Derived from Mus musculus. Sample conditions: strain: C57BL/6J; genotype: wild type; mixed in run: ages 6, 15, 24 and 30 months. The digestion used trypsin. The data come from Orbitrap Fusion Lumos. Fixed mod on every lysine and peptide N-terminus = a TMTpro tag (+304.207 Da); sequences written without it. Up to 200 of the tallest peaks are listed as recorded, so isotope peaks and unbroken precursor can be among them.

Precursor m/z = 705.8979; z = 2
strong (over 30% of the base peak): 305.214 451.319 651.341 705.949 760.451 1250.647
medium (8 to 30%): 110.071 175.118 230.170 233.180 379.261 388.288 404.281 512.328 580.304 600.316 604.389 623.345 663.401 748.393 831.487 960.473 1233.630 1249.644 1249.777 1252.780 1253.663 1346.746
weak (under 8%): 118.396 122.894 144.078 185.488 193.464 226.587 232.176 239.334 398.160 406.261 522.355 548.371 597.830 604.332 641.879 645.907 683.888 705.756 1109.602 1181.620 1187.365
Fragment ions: 760.451: y4+, 451.319: y1+, 651.341: b3+, 305.214: intact tag, 580.304: b2+, 623.345: a3+, 960.473: b6+, 663.401: y3+, 748.393: b4+, 831.487: y5+
Best match: GW(diox)APPDK
Certainty: 90%
Modifications: dioxidation on W2
Mass error: +0.9 ppm
Intensity explained: 44%
Bond coverage: 4 of 6
From protein: Metalloproteinase inhibitor 3 (Timp3, P39876)
Neutral mass: 1409.781 Da
Residues the ladder does not order: G1-W2, P5-D6